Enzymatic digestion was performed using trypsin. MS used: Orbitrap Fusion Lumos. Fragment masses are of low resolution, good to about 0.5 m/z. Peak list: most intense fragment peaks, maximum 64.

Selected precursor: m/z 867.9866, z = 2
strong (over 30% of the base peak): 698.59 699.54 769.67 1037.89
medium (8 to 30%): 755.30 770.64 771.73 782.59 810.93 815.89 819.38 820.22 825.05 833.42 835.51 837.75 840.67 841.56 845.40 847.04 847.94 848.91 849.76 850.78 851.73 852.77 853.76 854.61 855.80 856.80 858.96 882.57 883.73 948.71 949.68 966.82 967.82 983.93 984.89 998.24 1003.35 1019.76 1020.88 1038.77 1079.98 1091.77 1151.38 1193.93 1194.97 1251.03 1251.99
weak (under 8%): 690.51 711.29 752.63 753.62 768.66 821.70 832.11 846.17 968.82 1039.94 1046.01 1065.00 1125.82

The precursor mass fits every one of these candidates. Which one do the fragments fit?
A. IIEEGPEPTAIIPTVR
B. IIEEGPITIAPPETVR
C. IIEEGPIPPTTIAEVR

Answer: B
Matching b and y ions: 10 for A, 12 for B and 7 for C.

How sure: confident, 99%
Interpreted peaks: 698.59 is y6, 769.67 is y7 +A, 882.57 is y8 +I, 983.93 is y9 +T, 1193.93 is y11 +PI, 1251.03 is y12 +G, 755.30 is y14^2+ +EE, 853.76 is b8, 966.82 is b9 +I, 1037.89 is b10 +A, 948.71 is b9-H2O, 1019.76 is b10-H2O, 699.54 is y6 M+1, 770.64 is y7 M+1, 883.73 is y8 M+1, 949.68 is b9-H2O M+1, 967.82 is b9 M+1, 984.89 is y9 M+1, 1038.77 is b10 M+1